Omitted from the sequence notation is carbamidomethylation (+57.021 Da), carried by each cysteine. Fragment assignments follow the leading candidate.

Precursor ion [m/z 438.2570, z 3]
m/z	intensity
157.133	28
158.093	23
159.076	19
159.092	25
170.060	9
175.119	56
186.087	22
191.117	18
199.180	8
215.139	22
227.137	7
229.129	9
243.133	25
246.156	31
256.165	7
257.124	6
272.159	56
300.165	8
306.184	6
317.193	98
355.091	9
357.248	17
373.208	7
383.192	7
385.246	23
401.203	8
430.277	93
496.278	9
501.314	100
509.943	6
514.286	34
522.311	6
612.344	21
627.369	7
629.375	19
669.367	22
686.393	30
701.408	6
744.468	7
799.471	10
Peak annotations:
175.12 y1 +R
246.16 y2 +A
317.19 y3 +A
430.28 y4 +L
501.31 y5 +A
629.38 y6 +Q
686.39 y7 +G
799.47 y8 +L
159.08 b2 +TG
272.16 b3 +L
385.25 b4 +I
514.29 b5 +E
627.37 b6 +L
158.09 y1-NH3
229.13 y2-NH3
300.17 y3-NH3
612.34 y6-NH3
669.37 y7-NH3
496.28 b5-H2O
357.25 a4
186.09 int GQ
215.14 int IE-CO
243.13 int IE
256.17 int ALA
257.12 int GQA
Sequences that fit: {"TGLIELGQALAAR": 0.99}
Molecular formula: C57H101N17O18
Precursor mass error: -1.4 ppm
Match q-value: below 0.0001
Residues the ladder does not order: T1-G2

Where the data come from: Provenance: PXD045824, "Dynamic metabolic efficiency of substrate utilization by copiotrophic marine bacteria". The study's record names Alteromonas macleodii and Ruegeria pomeroyi DSS-3. Sample conditions: strain: DSS-3; material: cells; medium: acetate. The protease here was trypsin. Tandem mass spectra were obtained on Orbitrap Fusion.